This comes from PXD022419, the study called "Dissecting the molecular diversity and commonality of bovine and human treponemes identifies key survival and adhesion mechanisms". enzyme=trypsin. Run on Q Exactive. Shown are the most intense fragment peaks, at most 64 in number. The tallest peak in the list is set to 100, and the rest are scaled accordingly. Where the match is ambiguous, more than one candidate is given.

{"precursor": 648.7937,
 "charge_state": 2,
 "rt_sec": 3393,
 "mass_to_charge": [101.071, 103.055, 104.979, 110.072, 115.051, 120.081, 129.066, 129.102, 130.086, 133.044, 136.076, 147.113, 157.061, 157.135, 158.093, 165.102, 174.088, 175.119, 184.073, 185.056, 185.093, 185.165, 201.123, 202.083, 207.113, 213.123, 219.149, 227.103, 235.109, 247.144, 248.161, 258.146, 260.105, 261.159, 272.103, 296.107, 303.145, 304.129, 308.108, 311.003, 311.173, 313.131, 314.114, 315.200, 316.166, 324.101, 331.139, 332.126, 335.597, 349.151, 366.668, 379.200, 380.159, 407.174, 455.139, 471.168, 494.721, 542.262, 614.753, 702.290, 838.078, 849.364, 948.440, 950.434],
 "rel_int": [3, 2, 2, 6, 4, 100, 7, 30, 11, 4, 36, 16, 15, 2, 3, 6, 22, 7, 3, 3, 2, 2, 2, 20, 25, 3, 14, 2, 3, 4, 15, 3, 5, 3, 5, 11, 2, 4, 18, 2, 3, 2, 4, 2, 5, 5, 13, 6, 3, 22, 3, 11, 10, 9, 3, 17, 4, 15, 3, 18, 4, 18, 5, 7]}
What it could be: {"NSFVFC[Carbamidomethyl]YMTK": "confident"}
Chemical formula: C59H85N13O16S2; Theoretical neutral mass: 1295.5679 Da; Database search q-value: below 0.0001; Order taken from the database: N1-S2
Ion assignments: 120.081 imm(F), 129.102 y1-H2O, 130.086 y1-NH3, 133.044 imm(C(cam)), 136.076 imm(Y), 147.113 y1, 174.088 a2, 184.073 b2-H2O, 185.056 b2-NH3, 202.083 b2, 207.113 SF-CO internal, 219.149 FV-CO internal, 235.109 SF internal, 247.144 FV internal, 248.161 y2, 296.107 C[Carbamidomethyl]Y-CO internal, 308.108 FC[Carbamidomethyl] internal, 324.101 C[Carbamidomethyl]Y internal, 331.139 b3-H2O, 332.126 b3-NH3, 349.151 b3, 379.200 y3, 407.174 VFC[Carbamidomethyl] internal, 455.139 C[Carbamidomethyl]YM internal, 471.168 FC[Carbamidomethyl]Y internal, 542.262 y4, 702.290 y5, 849.364 y6, 948.440 y7